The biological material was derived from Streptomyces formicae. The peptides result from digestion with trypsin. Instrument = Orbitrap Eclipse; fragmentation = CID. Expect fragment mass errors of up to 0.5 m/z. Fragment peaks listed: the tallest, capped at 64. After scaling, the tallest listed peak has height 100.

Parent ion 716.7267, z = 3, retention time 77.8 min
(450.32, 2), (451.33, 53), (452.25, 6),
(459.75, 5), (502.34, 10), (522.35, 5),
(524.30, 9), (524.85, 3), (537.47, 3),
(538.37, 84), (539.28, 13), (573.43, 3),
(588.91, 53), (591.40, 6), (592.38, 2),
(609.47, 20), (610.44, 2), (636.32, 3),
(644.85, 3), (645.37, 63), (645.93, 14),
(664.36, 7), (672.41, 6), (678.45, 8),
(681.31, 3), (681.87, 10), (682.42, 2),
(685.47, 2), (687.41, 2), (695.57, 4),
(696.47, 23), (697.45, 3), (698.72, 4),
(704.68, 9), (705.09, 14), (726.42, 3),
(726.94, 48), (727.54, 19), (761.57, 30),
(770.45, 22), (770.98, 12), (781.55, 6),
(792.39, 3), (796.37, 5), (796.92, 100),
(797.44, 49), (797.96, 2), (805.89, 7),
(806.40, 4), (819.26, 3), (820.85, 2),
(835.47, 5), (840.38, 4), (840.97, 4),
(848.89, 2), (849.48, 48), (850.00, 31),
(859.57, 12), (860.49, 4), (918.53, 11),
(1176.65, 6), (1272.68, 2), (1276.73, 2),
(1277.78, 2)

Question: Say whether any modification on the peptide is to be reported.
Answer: Yes, this peptide carries a TMTpro tag on the N-terminus and a TMTpro tag on K14.

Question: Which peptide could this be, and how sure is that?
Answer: {"[TMTpro]-LSDAQVEELYSASK[TMTpro]": "99%"}

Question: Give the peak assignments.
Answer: 451.33 (y_1), 452.25 (y_1 iso1), 524.30 (b_7(2+)), 538.37 (y_2), 539.28 (y_2 iso1), 588.91 (b_8(2+)), 591.40 (y_3-H2O), 609.47 (y_3), 610.44 (y_3 iso1), 645.37 (b_9(2+)), 678.45 (y_4-H2O), 696.47 (y_4), 697.45 (y_4 iso1), 726.94 (b_10(2+)), 761.57 (b_11-H2O(2+)), 770.45 (b_11(2+)), 796.92 (b_12-H2O(2+)), 849.48 (b_13(2+)), 859.57 (y_5), 860.49 (y_5 iso1), 918.53 (b_6), 1176.65 (b_8), 1272.68 (b_9-NH3)

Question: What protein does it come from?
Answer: biotin carboxylase (KY5_5057c, A0A291QF60), residues 246 to 259.

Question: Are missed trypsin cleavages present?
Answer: No site was missed.

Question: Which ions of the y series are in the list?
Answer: y1, y2, y3, y4 and y5.

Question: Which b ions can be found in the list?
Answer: b6, b7, b8, b9, b10, b11 and b13.